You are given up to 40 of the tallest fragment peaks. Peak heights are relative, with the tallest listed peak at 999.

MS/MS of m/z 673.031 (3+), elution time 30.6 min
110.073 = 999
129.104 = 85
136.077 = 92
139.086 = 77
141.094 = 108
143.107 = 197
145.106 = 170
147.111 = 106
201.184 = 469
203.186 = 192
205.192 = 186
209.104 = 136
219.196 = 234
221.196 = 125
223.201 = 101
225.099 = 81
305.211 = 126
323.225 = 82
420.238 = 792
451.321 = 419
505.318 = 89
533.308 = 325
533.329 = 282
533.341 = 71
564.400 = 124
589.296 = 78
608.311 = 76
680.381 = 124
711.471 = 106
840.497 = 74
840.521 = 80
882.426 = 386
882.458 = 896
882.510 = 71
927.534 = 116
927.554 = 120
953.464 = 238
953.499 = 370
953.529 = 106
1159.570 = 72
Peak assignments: y1 451.321 | y2 564.400 | y3 711.471 | y4 840.521 | y5 927.554 | b1 420.238 | b2 533.329 | b3 680.381 | b5 882.458 | b6 953.499 | b8++ 589.296 | b8-H2O 1159.570 | AH internal 209.104 | HS internal 225.099 | immonium H 110.073
What it could be:
1. (itraq8)-DLFSDAHSEFLK(itraq8): 0.99
Molecular formula: C78[13C]14H141N21[15N]2O27 | Calculated mass: 2016.0778 Da | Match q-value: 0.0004 | From protein: Protein disulfide-isomerase (PDIA3, A0ABI8ACP4) | Residues: 162-173 | Taxon: Felis catus | Stretches of unproven order: S4-D5

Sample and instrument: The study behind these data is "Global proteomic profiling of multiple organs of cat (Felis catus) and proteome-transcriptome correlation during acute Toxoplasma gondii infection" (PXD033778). Sampled organism(s): Felis catus. Sample conditions: time: 7 days post-infection. The sample was digested using trypsin. Run on TripleTOF 5600.